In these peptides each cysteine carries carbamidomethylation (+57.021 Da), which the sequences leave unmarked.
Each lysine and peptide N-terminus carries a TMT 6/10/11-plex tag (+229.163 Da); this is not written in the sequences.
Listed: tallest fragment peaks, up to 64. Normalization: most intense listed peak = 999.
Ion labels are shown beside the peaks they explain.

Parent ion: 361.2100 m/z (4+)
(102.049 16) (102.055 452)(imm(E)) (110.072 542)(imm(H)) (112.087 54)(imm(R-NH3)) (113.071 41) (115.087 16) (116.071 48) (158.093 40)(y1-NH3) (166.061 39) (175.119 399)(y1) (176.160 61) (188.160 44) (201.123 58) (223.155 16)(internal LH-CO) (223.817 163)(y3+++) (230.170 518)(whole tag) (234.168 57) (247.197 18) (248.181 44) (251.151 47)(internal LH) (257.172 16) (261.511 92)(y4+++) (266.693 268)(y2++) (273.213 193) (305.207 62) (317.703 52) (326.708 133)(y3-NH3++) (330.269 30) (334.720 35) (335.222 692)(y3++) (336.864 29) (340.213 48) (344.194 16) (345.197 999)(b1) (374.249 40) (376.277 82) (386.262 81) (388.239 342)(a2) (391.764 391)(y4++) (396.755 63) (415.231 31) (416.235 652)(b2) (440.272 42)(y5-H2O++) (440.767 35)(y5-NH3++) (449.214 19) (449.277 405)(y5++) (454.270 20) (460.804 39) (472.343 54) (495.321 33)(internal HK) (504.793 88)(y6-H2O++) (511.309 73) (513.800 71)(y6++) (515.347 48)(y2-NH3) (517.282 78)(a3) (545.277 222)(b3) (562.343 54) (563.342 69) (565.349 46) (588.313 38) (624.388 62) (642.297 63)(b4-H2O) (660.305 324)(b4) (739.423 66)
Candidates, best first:
#1 DAEDLHKR - confident, 99%
PTMs: only the fixed ones
Formula: C56[13C]8H106N16[15N]2O19
Calculated mass: 1440.8091 Da
Precursor error: +1.3 ppm
Bond coverage: 7 of 7
Protein match: Apolipoprotein E (NOP53, A0ABI7Y5R7)
Location: 382-389
Taxon: Felis catus
Measured neutral mass: 1440.811 Da

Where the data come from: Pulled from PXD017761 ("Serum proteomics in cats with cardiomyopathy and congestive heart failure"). Derived from Felis catus. The sample: material: serum. Proteolysis was carried out with trypsin. Instrument of acquisition: Q Exactive.